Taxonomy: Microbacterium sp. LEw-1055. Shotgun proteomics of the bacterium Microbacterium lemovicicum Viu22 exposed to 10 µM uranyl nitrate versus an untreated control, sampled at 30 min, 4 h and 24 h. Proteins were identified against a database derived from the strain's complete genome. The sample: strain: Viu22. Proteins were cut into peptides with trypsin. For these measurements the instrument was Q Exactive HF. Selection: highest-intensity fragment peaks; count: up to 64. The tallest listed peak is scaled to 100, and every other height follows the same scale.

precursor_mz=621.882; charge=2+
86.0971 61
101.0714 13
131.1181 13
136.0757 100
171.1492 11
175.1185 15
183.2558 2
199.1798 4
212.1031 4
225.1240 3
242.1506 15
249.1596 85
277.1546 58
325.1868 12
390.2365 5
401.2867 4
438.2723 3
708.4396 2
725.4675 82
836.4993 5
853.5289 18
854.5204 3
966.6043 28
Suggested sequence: YLLQPNLLLR
Probability: 0.99
Formula: C59H99N15O14 | Intensity explained: 93% | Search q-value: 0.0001 | Residues whose order the peaks leave open: Y1-L2, P5-L7
Ion assignments:
86.0971 61 immonium L/I
101.0714 13 immonium Q
131.1181 13 ?
136.0757 100 immonium Y
171.1492 11 ?
175.1185 15 y1
183.2558 2 ?
199.1798 4 ?
212.1031 4 PN internal
225.1240 3 ?
242.1506 15 LQ internal
249.1596 85 a2
277.1546 58 b2
325.1868 12 PNL internal
390.2365 5 b3
401.2867 4 y3
438.2723 3 PNLL internal
708.4396 2 y6-17
725.4675 82 y6
836.4993 5 y7-17
853.5289 18 y7
854.5204 3 ?
966.6043 28 y8